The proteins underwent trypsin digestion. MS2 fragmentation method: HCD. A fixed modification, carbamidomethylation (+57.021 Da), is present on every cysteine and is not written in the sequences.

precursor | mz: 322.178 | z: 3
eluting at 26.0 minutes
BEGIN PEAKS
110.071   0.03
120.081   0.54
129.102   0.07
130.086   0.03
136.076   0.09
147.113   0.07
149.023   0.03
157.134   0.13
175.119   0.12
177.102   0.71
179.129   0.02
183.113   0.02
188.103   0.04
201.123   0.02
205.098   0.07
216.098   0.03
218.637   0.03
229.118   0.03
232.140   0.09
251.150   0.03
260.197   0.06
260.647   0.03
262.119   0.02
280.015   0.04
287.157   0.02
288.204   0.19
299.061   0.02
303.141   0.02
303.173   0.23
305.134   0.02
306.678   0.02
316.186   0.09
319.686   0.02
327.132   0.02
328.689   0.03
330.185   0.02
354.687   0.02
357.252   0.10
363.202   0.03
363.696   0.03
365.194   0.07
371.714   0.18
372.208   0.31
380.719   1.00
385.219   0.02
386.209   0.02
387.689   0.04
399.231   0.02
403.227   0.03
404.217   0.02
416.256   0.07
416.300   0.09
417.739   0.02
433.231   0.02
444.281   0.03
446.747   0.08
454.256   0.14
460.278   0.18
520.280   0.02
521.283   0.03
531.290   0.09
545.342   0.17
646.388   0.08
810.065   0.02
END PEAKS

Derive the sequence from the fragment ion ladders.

Neutral mass 963.512 Da (precursor m/z 322.178, 3+).

y ions: C-terminus first, starting mass water plus a proton (19.018):
y1 175.119: +156.101 = R
y2 288.204: +113.085 = L/I
y3 416.300: +128.096 = K
y4 545.342: +129.042 = E
y5 646.388: +101.046 = T
Delta mass, final y ion to intact peptide (MH+): 318.13 = a stretch of undetermined residues

The steps fix [318.13]TEKLR, where a mass stands for residues that they leave open. Mass does not tell L from I, so L stands for either.

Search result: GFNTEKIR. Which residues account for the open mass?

Gap 318.13 -> GFN (318.133)
Calculated mass 963.514 Da; observed 963.512 Da.

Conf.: 0.99
Ions assigned: [(120.08, "immonium F"), (175.12, "y1"), (177.10, "a2"), (188.10, "int. NT-28"), (205.10, "b2"), (216.10, "int. NT"), (262.12, "int. FN"), (288.20, "y2"), (303.17, "y7^3+"), (371.71, "y6-18^2+"), (372.21, "y6-17^2+"), (380.72, "y6^2+"), (416.30, "y3"), (454.26, "y7^2+"), (545.34, "y4"), (646.39, "y5")]